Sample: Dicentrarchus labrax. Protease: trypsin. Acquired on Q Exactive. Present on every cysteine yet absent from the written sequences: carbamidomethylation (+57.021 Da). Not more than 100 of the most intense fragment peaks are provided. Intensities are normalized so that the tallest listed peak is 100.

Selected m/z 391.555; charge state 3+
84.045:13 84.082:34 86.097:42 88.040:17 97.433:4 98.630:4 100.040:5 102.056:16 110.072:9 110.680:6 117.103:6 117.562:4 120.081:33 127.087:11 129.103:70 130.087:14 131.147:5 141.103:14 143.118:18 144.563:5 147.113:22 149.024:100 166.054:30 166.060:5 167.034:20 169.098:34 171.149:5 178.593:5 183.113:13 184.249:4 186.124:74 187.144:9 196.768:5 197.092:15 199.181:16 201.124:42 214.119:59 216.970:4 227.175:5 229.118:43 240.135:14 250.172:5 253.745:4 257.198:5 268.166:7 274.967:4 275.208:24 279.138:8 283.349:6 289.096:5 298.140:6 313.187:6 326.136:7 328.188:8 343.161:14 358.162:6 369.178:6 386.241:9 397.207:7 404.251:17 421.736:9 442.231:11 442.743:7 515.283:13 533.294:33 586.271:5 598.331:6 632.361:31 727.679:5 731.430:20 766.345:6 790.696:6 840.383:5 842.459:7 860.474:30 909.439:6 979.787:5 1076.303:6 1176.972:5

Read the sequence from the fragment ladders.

The 3+ precursor ion, m/z 391.555, has neutral mass 1171.643 Da.

Reading from the C-terminal end, the y series starts at water plus a proton (19.018):
y1 147.113: +128.095 = K
y2 275.208: +128.095 = K
y3 404.251: +129.043 = E
y4 533.294: +129.043 = E
y5 632.361: +99.067 = V
y6 731.430: +99.069 = V
y7 860.474: +129.044 = E
Taking the last y ion from MH+ leaves 312.18 = a stretch that the mass alone does not identify

b series, N-terminal residue first, counted from a proton (1.007):
b2 214.119: +213.112 = maybe G + R, or N + V; order not shown
b3 313.187: +99.068 = V
b4 442.231: +129.044 = E

So far the sequence reads [gap 213.112]VEVVEEKK, with masses in place of the unread parts.

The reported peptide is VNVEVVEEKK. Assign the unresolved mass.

Gap 213.112 -> VN (213.111)
Total: 1171.645 Da calculated, 1171.643 Da from the precursor.

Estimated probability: 99%
Labelled peaks: imm(E-18) = 84.045, imm(K-17) = 84.082, imm(E) = 102.056, y_1-18 = 129.103, y_1-17 = 130.087, y_1 = 147.113, a_2 = 186.124, b_2-17 = 197.092, b_2 = 214.119, y_2-18 = 257.198, y_2 = 275.208, b_3 = 313.187, internal-VEV = 328.188, internal-NVE = 343.161, internal-VEE = 358.162, y_3-18 = 386.241, y_3 = 404.251, y_7-18^2 = 421.736, b_4 = 442.231, y_4-18 = 515.283, y_4 = 533.294, y_5 = 632.361, y_6 = 731.430, y_7-18 = 842.459, y_7 = 860.474